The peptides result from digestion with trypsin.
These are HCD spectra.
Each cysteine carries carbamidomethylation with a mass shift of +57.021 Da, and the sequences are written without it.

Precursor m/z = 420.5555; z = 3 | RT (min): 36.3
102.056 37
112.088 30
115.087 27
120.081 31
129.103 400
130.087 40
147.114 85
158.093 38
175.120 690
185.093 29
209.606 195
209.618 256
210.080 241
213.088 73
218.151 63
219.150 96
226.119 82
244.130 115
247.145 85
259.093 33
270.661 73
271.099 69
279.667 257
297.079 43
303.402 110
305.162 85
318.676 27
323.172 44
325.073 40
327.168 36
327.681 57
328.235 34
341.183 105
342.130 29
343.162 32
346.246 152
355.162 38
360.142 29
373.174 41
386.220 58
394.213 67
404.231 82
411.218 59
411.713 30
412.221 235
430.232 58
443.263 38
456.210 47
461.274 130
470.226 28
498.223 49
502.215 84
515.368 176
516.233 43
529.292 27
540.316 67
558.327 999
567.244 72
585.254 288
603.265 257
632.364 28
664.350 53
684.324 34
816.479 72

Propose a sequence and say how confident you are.
- DKEETVPDKAK [0.99]

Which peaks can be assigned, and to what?
y1 at 147.114, y2 at 218.151, y3 at 346.246, y4 at 461.274, y5 at 558.327, y5^2+ at 279.667, b2 at 244.130, b3 at 373.174, b4 at 502.215, b5 at 603.265, y1-18 at 129.103, y1-17 at 130.087, y3-18 at 328.235, y4-18 at 443.263, y5-18 at 540.316, y5-18^2+ at 270.661, b2-18 at 226.119, b3-18 at 355.162, b5-18 at 585.254, b6-18 at 684.324, internal PD-28 at 185.093, internal PD at 213.088, internal EE at 259.093, internal PDK at 341.183, internal EET-18 at 342.130, internal EET at 360.142, internal PDKA at 412.221, E immonium at 102.056

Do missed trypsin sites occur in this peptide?
2, after K2 and K9.

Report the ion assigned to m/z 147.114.
The peak at m/z 147.114 is assigned to y1, which represents the last residue (K), charge 1+.

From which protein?
Mitochondrial proton/calcium exchanger protein (Letm1, P91927), residues 881 to 891.

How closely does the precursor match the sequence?
Error +3.3 ppm vs. calculated m/z 420.5541.